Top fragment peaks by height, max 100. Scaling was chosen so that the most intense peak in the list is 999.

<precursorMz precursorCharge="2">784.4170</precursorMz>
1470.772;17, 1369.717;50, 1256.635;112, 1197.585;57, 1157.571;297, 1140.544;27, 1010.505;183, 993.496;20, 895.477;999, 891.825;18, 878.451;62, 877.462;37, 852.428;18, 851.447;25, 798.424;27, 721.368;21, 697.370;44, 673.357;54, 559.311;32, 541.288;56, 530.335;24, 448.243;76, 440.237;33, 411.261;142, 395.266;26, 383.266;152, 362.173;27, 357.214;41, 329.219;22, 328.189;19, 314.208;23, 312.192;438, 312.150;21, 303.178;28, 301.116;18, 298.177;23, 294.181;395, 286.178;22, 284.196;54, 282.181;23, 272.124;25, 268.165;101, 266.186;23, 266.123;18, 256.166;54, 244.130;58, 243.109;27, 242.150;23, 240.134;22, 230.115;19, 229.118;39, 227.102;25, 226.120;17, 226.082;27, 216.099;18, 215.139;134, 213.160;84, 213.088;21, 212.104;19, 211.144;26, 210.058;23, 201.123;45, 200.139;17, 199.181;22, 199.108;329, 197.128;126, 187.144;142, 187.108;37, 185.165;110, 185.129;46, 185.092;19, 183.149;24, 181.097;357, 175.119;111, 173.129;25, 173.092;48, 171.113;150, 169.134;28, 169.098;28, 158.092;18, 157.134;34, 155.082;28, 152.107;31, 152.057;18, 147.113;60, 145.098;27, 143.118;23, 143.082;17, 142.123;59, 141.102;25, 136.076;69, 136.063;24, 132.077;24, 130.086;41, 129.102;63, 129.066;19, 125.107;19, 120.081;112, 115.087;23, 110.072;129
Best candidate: PTLVFDPTGVTHQR (almost certain)
PTMs: none
Elemental formula: C70H110N20O21
Backbone bonds with an ion: 12 of 13
Observed mass: 1566.819 Da
Assigned peaks: y8 at 895.48 | b3 at 312.19 | b3-H2O at 294.18 | b2-H2O at 181.10 | b2 at 199.11 | y10 at 1157.57 | y9 at 1010.51 | a4 at 383.27 | a2 at 171.11 | int(TL-CO) at 187.14 | b4 at 411.26 | int(TL) at 215.14 | immonium H at 110.07 | int(TL-H2O) at 197.13 | immonium F at 120.08 | y11 at 1256.64 | y1 at 175.12 | int(LV-CO) at 185.17 | int(LV) at 213.16 | y8++ at 448.24 | y8-NH3 at 878.45 | y4 at 541.29 | a3 at 284.20 | b6 at 673.36 | y12 at 1369.72 | int(VT) at 201.12 | y6 at 697.37 | y8-H2O at 877.46 | y3 at 440.24 | y2 at 303.18 | y7 at 798.42 | int(VFD) at 362.17 | y10-NH3 at 1140.54 | int(VT-CO) at 173.13 | int(TLV) at 314.21 | int(DP) at 213.09 | int(DP-CO) at 185.09 | y1-NH3 at 158.09 | int(HQ) at 266.12 | y13 at 1470.77

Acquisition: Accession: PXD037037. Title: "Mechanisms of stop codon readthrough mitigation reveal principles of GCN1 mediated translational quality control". Species in the dataset: Caenorhabditis elegans and Homo sapiens. enzyme=trypsin. Instrument: Q Exactive HF, HCD.